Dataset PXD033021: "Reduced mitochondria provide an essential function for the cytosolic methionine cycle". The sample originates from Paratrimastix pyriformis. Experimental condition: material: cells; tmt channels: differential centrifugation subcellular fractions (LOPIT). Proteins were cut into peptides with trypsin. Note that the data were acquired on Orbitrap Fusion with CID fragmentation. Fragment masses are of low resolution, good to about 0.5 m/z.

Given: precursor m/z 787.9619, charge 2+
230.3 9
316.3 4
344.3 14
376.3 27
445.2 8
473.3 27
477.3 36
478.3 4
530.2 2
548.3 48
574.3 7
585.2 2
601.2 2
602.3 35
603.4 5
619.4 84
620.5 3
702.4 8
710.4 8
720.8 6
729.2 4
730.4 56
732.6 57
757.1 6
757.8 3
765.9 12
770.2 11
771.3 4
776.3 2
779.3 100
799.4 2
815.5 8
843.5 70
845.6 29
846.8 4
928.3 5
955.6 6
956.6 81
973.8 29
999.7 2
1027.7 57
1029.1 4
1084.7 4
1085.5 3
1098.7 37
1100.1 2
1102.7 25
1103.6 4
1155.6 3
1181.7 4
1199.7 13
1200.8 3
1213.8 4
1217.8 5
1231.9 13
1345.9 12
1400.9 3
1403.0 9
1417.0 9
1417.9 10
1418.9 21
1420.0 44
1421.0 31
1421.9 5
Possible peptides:
#1 (+229.16)-NEEQLLAATK(+229.16) | very high
Modifications: a TMT 6/10/11-plex tag on the N-terminus and a TMT 6/10/11-plex tag on K10
Molecular formula: C63[13C]8H121N15[15N]2O22
Matched intensity: 79%
Backbone bonds with an ion: 9 of 9
From protein: glutamine--tRNA ligase (PAPYR_2615, A0ABQ8URK0)
Protein positions: 56-65
Residues whose order the peaks leave open: none
Peak identities:
- a1, 316.3
- b1, 344.3
- y1, 376.3
- a2, 445.2
- b2, 473.3
- y2, 477.3
- y2 iso1, 478.3
- y3, 548.3
- a3, 574.3
- b3-NH3, 585.2
- b3, 602.3
- b3 iso1, 603.4
- y4, 619.4
- y4 iso1, 620.5
- a4, 702.4
- b4, 730.4
- y5, 732.6
- precursor-H2O^2, 779.3
- a5, 815.5
- b5, 843.5
- y6, 845.6
- y7-H2O, 955.6
- b6, 956.6
- y7, 973.8
- a7, 999.7
- b7, 1027.7
- y8-H2O, 1084.7
- b8, 1098.7
- y8, 1102.7
- y8 iso1, 1103.6
- b9-H2O, 1181.7
- b9, 1199.7
- b9 iso1, 1200.8
- y9-H2O, 1213.8
- y9, 1231.9